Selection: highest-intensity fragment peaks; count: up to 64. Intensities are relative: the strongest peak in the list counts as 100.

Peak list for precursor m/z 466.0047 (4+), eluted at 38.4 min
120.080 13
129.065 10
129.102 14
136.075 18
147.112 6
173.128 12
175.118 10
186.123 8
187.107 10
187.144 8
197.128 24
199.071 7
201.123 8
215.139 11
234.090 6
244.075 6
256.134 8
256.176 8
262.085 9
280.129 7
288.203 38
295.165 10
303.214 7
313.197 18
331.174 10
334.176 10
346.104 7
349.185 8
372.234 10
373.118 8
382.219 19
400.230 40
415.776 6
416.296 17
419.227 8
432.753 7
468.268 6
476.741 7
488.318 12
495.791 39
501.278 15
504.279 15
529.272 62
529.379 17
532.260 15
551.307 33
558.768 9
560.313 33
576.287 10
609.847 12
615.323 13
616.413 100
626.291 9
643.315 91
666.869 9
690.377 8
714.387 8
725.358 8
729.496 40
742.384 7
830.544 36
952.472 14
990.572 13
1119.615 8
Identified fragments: {"147.112": "y1", "303.214": "y2", "416.296": "y3", "529.379": "y4", "616.413": "y5", "729.496": "y6", "830.544": "y7", "415.776": "y7^2+", "990.572": "y8", "495.791": "y8^2+", "1119.615": "y9", "560.313": "y9^2+", "609.847": "y10^2+", "666.869": "y11^2+", "256.176": "b2", "313.197": "b3", "400.230": "b4", "529.272": "b5", "643.315": "b6", "742.384": "b7", "129.102": "y1-18", "551.307": "y9-18^2+", "120.080": "b2-17^2+", "382.219": "b4-18", "256.134": "b5-18^2+", "626.291": "b6-17", "725.358": "b7-17", "372.234": "a4", "501.278": "a5", "615.323": "a6", "714.387": "a7", "173.128": "IS-28 internal", "187.144": "TI-28 internal", "197.128": "TI-18 internal", "201.123": "IS internal", "215.139": "TI internal", "234.090": "C(+57.02)T-28 internal", "244.075": "C(+57.02)T-18 internal", "262.085": "C(+57.02)T internal"}
Top candidate: RVGSENVEC(+57.02)TISILRK
Assignment confidence: near certain, 99%
Other possibilities: none close
Elemental formula: C77H137N25O26S
Precursor mass error: +0.5 ppm
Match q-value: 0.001
Precursor neutral mass: 1859.990 Da
Residues the ladder does not order: R1-V2

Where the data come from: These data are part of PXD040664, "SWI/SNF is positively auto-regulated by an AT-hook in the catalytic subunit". Sample species: Saccharomyces cerevisiae. Conditions of this sample: material: purified SWI/SNF complex bound to nucleosomes; treatment: BS3 crosslinking; dose: 115 uM BS3; time: 2 h crosslinking. Enzyme: trypsin. Measured on LTQ Orbitrap Elite (HCD).